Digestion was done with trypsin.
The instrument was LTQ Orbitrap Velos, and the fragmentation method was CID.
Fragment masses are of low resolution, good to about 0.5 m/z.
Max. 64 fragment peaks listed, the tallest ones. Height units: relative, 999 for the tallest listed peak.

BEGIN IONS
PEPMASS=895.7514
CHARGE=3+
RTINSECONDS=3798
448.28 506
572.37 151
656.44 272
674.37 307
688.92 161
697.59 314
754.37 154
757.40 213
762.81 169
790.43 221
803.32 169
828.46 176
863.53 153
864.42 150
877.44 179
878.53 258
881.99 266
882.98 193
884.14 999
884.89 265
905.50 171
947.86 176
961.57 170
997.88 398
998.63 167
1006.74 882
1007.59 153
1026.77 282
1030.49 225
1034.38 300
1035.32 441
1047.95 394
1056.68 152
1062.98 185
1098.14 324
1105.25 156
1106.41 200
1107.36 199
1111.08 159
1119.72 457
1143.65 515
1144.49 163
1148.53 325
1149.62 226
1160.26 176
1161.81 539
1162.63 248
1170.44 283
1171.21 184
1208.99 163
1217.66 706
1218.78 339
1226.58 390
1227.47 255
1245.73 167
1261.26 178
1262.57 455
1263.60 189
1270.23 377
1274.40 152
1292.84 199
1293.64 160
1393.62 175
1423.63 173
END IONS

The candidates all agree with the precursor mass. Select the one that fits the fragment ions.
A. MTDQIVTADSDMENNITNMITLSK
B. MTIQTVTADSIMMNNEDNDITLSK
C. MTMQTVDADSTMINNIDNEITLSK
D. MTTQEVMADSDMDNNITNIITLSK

Candidate B. The matched b and y ions number 4 for A, 18 for B, 6 for C and 7 for D.

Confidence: confident
Peak labels: 1006.74 (y18 2+) | 1217.66 (b22-H2O 2+) | 448.28 (y4) | 1119.72 (b20 2+) | 1262.57 (y11) | 1226.58 (b22 2+) | 1270.23 (b23 2+) | 1148.53 (y10) | 697.59 (y12 2+) | 674.37 (b6) | 1034.38 (y9) | 1170.44 (y21 2+ or b21 2+) | 656.44 (b6-H2O) | 881.99 (b16-H2O 2+) | 1149.62 (y10 M+1) | 1030.49 (b10-H2O) | 790.43 (y7) | 757.40 (b7-H2O) | 1106.41 (y20 2+) | 1263.60 (y11 M+1) | 1062.98 (b19 2+) | 1261.26 (b23-H2O 2+) | 828.46 (b8-H2O) | 1393.62 (y12) | 1423.63 (b13) | 905.50 (y8) | 961.57 (b9) | 762.81 (y13 2+)